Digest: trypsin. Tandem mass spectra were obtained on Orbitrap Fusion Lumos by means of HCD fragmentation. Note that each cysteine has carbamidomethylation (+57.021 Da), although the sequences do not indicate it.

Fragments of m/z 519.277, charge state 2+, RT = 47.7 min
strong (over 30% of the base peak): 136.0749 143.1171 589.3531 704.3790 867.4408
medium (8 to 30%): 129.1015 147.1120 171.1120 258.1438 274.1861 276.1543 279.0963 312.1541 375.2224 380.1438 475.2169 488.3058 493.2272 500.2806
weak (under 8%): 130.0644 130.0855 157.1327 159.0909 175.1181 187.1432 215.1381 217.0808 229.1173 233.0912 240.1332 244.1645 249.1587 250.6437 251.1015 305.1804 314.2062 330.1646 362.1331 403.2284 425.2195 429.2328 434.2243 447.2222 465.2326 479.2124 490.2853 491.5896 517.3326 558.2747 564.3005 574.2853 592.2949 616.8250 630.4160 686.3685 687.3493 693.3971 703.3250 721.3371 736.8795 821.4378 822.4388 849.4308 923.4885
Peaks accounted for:
147.1120 → y1 +K
276.1543 → y2 +E
375.2224 → y3 +V
488.3058 → y4 +L
589.3531 → y5 +T
704.3790 → y6 +D
867.4408 → y7 +Y
434.2243 → y7 2+
171.1120 → b2 +GI
129.1015 → y1-H2O
130.0855 → y1-NH3
258.1438 → y2-H2O
686.3685 → y6-H2O
687.3493 → y6-NH3
849.4308 → y7-H2O
425.2195 → y7-H2O 2+
143.1171 → a2
187.1432 → internal TL-CO
215.1381 → internal TL
217.0808 → internal DT
229.1173 → internal VE
251.1015 → internal YD-CO
279.0963 → internal YD
312.1541 → internal DTL-H2O
314.2062 → internal TLV
330.1646 → internal DTL
362.1331 → internal YDT-H2O
380.1438 → internal YDT
429.2328 → internal DTLV
493.2272 → internal IYDT
136.0749 → Y immonium
Rank 1: GIYDTLVEK (0.99)
PTMs: none
Theoretical neutral mass: 1036.5441 Da
Share of listed intensity explained: 78%
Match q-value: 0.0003
Stretches of unproven order: G1-I2